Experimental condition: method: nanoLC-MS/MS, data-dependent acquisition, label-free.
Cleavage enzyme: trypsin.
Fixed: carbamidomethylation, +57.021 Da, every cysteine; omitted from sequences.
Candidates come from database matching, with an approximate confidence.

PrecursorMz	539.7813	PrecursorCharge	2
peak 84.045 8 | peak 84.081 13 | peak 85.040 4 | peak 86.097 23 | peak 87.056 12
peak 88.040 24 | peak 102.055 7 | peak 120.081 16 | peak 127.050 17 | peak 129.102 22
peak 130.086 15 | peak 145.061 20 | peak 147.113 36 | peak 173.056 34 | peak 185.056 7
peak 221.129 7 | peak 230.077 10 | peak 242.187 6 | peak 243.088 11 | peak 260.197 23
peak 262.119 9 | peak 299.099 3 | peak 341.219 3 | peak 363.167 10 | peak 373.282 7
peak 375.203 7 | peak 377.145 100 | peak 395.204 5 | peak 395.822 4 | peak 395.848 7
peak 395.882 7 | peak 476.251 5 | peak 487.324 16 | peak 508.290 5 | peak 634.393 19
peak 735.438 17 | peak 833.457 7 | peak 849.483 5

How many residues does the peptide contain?
A total of 10 residues.

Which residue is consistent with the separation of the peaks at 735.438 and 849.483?
Peak-to-peak difference 114.045; matches asparagine (N), residue mass 114.043.

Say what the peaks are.
y1+	147.113
y2+	260.197
y3+	373.282
y4+	487.324
y5+	634.393
y6+	735.438
y7+	849.483
b2+	173.056
b3+	230.077
y1-H2O+	129.102
y1-NH3+	130.086
y2-H2O+	242.187
a1+	88.040
a2+	145.061
internal FN	262.119
internal NIL	341.219
internal NTF	363.167
internal FNI	375.203
internal TFNI	476.251
immonium K-NH3	84.081
immonium L/I	86.097
immonium N	87.056
immonium F	120.081

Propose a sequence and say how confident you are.
DGGNTFNILK (very high, 99%)

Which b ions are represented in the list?
b2 and b3.

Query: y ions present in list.
y1, y2, y3, y4, y5, y6 and y7.